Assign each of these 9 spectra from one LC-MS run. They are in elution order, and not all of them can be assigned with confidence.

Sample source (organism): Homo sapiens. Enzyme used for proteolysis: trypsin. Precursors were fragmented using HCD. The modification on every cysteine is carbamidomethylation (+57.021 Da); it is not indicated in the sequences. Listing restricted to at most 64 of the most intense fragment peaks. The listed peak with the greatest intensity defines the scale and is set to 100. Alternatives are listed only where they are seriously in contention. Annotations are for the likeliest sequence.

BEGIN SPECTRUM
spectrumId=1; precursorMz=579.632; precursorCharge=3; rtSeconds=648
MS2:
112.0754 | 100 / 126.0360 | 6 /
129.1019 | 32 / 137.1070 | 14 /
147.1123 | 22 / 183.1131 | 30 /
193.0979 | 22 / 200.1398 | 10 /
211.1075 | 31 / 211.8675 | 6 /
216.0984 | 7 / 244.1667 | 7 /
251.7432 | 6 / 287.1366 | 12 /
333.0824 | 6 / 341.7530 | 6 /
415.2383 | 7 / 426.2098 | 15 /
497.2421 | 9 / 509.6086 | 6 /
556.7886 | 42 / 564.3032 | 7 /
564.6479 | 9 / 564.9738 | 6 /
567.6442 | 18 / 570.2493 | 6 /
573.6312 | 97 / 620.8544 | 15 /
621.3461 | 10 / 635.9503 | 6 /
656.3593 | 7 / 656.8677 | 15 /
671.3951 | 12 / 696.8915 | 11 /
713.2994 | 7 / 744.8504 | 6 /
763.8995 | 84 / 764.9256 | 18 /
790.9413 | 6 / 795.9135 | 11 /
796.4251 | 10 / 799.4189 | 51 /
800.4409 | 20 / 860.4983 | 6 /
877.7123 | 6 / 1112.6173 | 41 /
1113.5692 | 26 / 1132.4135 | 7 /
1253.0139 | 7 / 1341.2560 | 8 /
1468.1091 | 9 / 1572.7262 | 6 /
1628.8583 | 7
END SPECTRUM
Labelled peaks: 147.11 is y1 +K | 671.40 is y6 | 556.79 is y10++ | 656.36 is y12++ +AK | 763.90 is y14++ +SQ | 799.42 is y15++ +A | 211.11 is b2 +(+42.01)-PA | 497.24 is b5 +SQA | 426.21 is b8++ +KPE | 129.10 is y1-H2O | 193.10 is b2-H2O | 112.08 is a1 | 183.11 is a2 | 573.63 is p-H2O+++ | 200.14 is internal AK | 216.10 is internal SQ | 287.14 is internal ASQ
Peptide call: (+42.01)-PASQAKPESQPRAAEK (near certain)
Molecular formula: C73H121N23O26
Intensity explained: 61%

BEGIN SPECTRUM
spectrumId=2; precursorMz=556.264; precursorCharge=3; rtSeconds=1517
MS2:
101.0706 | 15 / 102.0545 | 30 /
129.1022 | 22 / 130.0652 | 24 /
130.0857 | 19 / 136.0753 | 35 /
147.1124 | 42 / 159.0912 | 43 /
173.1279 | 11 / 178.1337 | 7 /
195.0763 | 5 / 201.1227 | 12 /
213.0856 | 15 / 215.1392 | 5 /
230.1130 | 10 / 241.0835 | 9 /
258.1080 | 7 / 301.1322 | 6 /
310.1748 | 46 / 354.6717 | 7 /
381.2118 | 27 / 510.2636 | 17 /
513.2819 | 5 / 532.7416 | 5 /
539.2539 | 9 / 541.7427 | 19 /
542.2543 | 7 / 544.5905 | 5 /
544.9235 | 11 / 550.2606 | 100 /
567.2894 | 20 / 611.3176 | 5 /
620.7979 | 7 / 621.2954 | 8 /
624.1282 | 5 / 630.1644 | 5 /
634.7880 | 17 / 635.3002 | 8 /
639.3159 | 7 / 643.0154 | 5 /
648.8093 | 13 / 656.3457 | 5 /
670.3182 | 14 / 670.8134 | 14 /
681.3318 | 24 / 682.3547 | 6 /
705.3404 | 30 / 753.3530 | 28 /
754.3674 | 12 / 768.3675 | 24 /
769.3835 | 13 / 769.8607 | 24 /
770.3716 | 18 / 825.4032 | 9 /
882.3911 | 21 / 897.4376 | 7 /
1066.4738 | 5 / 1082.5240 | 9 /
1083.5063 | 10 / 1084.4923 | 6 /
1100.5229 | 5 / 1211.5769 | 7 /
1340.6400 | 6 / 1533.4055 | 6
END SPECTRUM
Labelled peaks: 147.11 is y1 +K | 310.17 is y2 +Y | 381.21 is y3 +A | 567.29 is y4 +W | 681.33 is y5 +N | 768.37 is y6 +S | 705.34 is y11++ | 769.86 is y12++ +E | 258.11 is b2 +QE | 770.37 is b6 | 129.10 is y1-H2O | 130.09 is y1-NH3 | 241.08 is b2-NH3 | 510.26 is b4-NH3 | 753.35 is b6-NH3 | 882.39 is b7-NH3 | 541.74 is b9-H2O++ | 634.79 is b10-H2O++ | 101.07 is a1 | 230.11 is a2 | 550.26 is p-H2O+++ | 102.05 is immonium E | 136.08 is immonium Y | 159.09 is immonium W
Peptide call: QELRENESNWAYK (near certain)
Molecular formula: C72H107N21O25
Intensity explained: 66%

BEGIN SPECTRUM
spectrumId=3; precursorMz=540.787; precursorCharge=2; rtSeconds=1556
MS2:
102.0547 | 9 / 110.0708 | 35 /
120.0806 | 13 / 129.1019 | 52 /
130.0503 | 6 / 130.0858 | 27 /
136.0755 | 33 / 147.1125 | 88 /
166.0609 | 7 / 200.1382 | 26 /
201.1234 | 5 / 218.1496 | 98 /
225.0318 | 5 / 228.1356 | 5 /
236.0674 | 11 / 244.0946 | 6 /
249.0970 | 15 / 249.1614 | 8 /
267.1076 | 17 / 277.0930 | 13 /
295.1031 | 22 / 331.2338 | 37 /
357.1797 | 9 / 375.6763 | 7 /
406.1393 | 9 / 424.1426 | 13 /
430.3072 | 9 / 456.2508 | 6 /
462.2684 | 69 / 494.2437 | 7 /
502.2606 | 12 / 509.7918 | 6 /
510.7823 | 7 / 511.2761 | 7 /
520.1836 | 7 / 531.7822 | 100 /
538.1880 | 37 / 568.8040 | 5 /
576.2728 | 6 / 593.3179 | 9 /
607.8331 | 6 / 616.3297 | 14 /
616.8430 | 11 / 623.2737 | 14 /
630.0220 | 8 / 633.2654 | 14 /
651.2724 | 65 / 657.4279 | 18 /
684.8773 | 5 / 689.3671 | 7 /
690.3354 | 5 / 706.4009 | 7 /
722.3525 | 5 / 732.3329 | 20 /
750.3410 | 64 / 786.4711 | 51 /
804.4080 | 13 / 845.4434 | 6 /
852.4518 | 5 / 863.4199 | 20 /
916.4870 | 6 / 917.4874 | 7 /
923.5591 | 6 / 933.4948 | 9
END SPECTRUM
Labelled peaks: 147.11 is y1 +K | 218.15 is y2 +A | 331.23 is y3 +I | 657.43 is y6 +NIV | 786.47 is y7 +E | 462.27 is y8++ +H | 295.10 is b2 +(+42.01)-DH | 424.14 is b3 +E | 538.19 is b4 +N | 651.27 is b5 +I | 750.34 is b6 +V | 375.68 is b6++ | 863.42 is b7 +I | 129.10 is y1-H2O | 130.09 is y1-NH3 | 200.14 is y2-H2O | 201.12 is y2-NH3 | 277.09 is b2-H2O | 406.14 is b3-H2O | 633.27 is b5-H2O | 732.33 is b6-H2O | 130.05 is a1 | 267.11 is a2 | 623.27 is a5 | 531.78 is p-H2O++ | 228.14 is internal NI | 244.09 is internal EN | 102.05 is immonium E | 110.07 is immonium H
Peptide call: (+42.01)-DHENIVIAK (near certain)
Molecular formula: C47H77N13O16
Intensity explained: 76%

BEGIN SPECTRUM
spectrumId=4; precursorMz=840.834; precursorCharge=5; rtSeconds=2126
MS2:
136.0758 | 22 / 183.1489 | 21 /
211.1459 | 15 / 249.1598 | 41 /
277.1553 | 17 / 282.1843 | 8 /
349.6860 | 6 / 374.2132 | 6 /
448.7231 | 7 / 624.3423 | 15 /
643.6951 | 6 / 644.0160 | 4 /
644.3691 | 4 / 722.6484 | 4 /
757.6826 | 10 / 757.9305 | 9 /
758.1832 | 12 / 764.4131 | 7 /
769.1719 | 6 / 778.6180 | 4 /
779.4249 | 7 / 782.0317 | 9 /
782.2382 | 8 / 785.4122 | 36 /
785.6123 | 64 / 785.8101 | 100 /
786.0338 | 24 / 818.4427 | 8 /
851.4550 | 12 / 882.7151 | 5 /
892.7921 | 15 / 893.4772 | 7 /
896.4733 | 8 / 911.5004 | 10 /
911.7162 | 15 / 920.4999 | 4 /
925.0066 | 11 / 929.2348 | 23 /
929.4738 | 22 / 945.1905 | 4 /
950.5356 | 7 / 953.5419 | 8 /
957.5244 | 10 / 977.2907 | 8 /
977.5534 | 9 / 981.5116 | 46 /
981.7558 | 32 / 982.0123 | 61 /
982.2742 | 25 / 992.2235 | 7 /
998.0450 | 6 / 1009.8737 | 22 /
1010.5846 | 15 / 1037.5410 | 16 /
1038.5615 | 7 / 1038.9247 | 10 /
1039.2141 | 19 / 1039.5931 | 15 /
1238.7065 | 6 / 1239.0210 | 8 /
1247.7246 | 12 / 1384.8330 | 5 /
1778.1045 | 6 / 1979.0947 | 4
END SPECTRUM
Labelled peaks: 764.41 is y7 | 1037.54 is y10 +SVS | 624.34 is y12++ +PI | 896.47 is y17++ | 1009.87 is y28+++ | 785.61 is y37^5 | 277.16 is b2 +LY | 374.21 is b3 +P | 779.42 is y15-H2O++ | 249.16 is a2 | 136.08 is immonium Y | 785.81 is y37^5 M+1
Peptide call: LYPIAN(+0.98)GNNQSPVDIKTSETKHDTSLKPISVSYNPATAK (long shot) / LYPIANGN(+0.98)NQSPVDIKTSETKHDTSLKPISVSYNPATAK (long shot) / LYPIANGNN(+0.98)QSPVDIKTSETKHDTSLKPISVSYNPATAK (long shot) / LYPIANGNNQSPVDIKTSETKHDTSLKPISVSYNPATAK at M+1 (long shot)

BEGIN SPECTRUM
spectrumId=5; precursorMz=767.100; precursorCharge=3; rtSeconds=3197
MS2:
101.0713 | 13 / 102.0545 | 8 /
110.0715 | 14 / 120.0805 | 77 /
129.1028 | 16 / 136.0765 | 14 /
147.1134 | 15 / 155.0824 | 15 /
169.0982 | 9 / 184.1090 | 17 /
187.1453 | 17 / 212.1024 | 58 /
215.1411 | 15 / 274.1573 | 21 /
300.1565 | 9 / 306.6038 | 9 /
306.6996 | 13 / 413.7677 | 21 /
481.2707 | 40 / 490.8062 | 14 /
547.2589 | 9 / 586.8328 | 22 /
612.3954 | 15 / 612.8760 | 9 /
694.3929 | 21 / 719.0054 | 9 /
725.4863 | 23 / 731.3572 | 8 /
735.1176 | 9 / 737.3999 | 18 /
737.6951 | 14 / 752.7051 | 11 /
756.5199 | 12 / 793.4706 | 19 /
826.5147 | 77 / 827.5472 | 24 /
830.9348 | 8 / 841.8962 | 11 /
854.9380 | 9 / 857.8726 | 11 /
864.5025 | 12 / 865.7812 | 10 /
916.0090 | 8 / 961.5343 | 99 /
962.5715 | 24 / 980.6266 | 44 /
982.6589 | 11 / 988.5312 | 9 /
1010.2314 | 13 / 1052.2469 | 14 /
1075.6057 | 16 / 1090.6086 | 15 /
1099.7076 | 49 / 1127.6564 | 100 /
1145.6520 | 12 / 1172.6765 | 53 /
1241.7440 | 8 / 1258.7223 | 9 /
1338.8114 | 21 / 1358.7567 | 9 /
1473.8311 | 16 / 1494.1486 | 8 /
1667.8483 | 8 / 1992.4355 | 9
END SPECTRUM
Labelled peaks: 147.11 is y1 +K | 961.53 is y9 | 481.27 is y9++ | 737.40 is y14++ | 306.70 is b5++ | 826.51 is b7 +LT | 413.77 is b7++ | 490.81 is b9++ +PG | 1127.66 is b10 +F | 129.10 is y1-H2O | 962.57 is b9-H2O | 300.16 is internal VAE | 101.07 is immonium Q | 102.05 is immonium E | 120.08 is immonium F | 136.08 is immonium Y
Peptide call: LRTLQLTPGFPNPAVAEAYLK (very likely)
Molecular formula: C107H171N27O29
Intensity explained: 42%

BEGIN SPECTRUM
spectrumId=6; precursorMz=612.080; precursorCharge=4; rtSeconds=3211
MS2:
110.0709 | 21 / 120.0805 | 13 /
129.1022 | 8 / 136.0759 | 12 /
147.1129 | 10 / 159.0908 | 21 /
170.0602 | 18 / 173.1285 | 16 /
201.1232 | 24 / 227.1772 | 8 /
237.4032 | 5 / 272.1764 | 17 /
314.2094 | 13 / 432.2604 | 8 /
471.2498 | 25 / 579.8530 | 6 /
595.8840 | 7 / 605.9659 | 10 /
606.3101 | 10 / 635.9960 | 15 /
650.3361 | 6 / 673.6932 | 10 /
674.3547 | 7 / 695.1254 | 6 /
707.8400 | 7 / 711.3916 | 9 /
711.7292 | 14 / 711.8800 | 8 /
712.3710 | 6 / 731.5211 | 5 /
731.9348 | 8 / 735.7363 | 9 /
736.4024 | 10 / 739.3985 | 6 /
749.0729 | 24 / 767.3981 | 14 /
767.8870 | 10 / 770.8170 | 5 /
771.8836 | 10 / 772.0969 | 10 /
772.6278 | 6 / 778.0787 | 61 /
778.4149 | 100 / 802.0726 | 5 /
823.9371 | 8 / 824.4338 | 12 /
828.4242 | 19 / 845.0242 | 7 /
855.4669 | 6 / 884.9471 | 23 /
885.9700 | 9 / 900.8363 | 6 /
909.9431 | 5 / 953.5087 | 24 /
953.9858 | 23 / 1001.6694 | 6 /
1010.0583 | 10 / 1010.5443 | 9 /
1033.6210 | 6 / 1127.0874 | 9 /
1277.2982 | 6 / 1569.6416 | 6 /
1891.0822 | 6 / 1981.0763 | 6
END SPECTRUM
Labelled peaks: 147.11 is y1 +K | 432.26 is y3 +ER | 471.25 is y7++ | 884.95 is y14++ | 636.00 is y15+++ +H | 673.69 is y16+++ +L | 749.07 is y18+++ +LL | 778.08 is y19+++ +S | 201.12 is b2 +IS | 314.21 is b3 +L | 129.10 is y1-H2O | 173.13 is a2 | 110.07 is immonium H | 778.41 is y19+++ M+1
Peptide call: ISLLLHLLEDELDHRTDERK (very likely)
Molecular formula: C106H177N31O35
Intensity explained: 43%

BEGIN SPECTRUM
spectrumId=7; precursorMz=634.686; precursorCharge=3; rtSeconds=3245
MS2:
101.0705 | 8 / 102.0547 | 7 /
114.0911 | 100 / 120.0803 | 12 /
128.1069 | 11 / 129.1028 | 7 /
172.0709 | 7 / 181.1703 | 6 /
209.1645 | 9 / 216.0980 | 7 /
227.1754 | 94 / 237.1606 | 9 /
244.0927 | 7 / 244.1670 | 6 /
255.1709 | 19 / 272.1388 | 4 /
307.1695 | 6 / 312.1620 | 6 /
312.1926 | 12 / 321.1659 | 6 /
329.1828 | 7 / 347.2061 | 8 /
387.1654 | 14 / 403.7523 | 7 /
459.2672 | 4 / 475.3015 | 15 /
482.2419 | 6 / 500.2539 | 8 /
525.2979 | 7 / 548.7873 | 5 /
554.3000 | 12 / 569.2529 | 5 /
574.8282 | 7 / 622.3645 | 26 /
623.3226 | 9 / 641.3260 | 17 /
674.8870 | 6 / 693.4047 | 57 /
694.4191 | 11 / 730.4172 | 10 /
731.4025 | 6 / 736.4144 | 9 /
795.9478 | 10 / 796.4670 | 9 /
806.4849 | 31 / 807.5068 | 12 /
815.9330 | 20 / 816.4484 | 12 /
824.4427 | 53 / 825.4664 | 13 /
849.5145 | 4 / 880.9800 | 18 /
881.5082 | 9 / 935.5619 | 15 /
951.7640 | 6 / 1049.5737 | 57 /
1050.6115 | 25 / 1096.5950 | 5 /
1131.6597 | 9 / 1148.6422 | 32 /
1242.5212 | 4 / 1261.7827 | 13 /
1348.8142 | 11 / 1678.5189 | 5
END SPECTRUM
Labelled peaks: 475.30 is y4 | 622.36 is y5 +F | 693.40 is y6 +A | 347.21 is y6++ | 806.48 is y7 +L | 403.75 is y7++ | 1049.57 is y9 +NE | 525.30 is y9++ | 1148.64 is y10 +V | 574.83 is y10++ | 674.89 is y12++ +SL | 795.95 is y14++ +NQ | 824.44 is y15++ +G | 880.98 is y16++ +I | 255.17 is b2 +(+42.01)-VI | 312.19 is b3 +G | 554.30 is b5 +NQ | 641.33 is b6 +S | 129.10 is y1-H2O | 459.27 is y8-H2O++ | 815.93 is y15-NH3++ | 237.16 is b2-H2O | 623.32 is b6-H2O | 114.09 is a1 | 227.18 is a2 | 172.07 is internal GN | 216.10 is internal QS | 244.09 is internal NE | 329.18 is internal QSL | 387.17 is internal GNQS | 101.07 is immonium Q | 102.05 is immonium E | 120.08 is immonium F
Peptide call: (+42.01)-VIGNQSLVNELAFTARK (near certain)
Molecular formula: C84H140N24O26
Intensity explained: 72%

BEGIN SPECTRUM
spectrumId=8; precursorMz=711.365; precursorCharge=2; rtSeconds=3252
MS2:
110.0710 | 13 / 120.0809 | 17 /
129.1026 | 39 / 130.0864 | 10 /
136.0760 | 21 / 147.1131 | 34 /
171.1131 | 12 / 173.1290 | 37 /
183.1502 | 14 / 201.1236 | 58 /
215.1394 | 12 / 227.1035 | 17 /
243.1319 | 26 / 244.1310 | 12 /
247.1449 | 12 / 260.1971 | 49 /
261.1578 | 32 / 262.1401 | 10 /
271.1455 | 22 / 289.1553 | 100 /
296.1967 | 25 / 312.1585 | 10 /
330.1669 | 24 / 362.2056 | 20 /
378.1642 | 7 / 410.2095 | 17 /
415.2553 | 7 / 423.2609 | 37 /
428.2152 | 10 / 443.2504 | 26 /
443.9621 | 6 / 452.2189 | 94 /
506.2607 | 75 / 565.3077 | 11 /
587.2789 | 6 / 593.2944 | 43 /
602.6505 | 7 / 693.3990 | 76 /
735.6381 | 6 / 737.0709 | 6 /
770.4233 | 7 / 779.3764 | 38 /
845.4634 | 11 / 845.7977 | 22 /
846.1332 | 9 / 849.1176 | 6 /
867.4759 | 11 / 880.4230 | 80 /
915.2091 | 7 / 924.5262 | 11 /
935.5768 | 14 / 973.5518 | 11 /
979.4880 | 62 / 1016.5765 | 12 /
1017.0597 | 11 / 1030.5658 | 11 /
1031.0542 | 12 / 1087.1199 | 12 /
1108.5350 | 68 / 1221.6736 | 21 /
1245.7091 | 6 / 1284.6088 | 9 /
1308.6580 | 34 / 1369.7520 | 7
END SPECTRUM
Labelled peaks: 147.11 is y1 +K | 262.14 is y2 +D | 506.26 is y4 +PF | 593.29 is y5 +S | 779.38 is y6 +W | 880.42 is y7 +T | 979.49 is y8 +V | 1108.54 is y9 +E | 1308.66 is y11 +SL | 201.12 is b2 +LS | 443.25 is b4 +LE | 129.10 is y1-H2O | 130.09 is y1-NH3 | 244.13 is y2-H2O | 296.20 is b3-H2O | 173.13 is a2 | 415.26 is a4 | 215.14 is internal LE-CO | 243.13 is internal LE | 312.16 is internal SLE-H2O | 330.17 is internal SLE | 120.08 is immonium F
Peptide call: LSLEVTWSPFDK (near certain)
Molecular formula: C67H100N14O20
Intensity explained: 48%

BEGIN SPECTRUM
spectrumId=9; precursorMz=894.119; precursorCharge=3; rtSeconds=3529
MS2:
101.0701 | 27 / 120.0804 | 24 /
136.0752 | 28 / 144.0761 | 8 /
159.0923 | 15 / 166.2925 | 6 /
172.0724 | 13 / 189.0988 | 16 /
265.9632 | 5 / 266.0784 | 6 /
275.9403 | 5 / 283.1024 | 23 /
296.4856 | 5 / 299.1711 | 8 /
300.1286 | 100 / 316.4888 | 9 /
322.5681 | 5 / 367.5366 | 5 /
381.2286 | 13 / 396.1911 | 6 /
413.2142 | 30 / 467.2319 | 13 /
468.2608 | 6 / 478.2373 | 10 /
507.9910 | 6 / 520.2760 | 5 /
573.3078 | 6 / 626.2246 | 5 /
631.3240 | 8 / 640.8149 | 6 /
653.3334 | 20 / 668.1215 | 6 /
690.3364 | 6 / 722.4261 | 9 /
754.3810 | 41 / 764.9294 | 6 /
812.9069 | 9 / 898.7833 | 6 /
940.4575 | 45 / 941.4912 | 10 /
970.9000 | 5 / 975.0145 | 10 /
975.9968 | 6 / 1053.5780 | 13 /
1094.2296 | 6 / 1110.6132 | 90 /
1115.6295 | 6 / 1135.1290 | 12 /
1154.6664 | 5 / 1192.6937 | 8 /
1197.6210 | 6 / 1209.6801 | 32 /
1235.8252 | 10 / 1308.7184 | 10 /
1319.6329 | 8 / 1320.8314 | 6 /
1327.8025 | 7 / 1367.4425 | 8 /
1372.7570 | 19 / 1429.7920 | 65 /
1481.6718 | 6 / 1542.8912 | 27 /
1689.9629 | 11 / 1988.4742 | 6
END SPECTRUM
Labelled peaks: 381.23 is y3 +PHK | 468.26 is y4 +S | 653.33 is y6 +GQ | 754.38 is y7 +T | 940.46 is y8 +W | 975.01 is y18++ | 172.07 is b2 +NG | 300.13 is b3 +Q | 413.21 is b4 +I | 631.32 is b6 +AF | 283.10 is b3-NH3 | 396.19 is b4-NH3 | 467.23 is b5-NH3 | 144.08 is a2 | 299.17 is internal GQI | 101.07 is immonium Q | 120.08 is immonium F | 136.08 is immonium Y | 159.09 is immonium W
Peptide call: NGQIAFTGTTFIGYVGLWTGQSPHK (very likely)
Molecular formula: C124H182N32O35
Intensity explained: 46%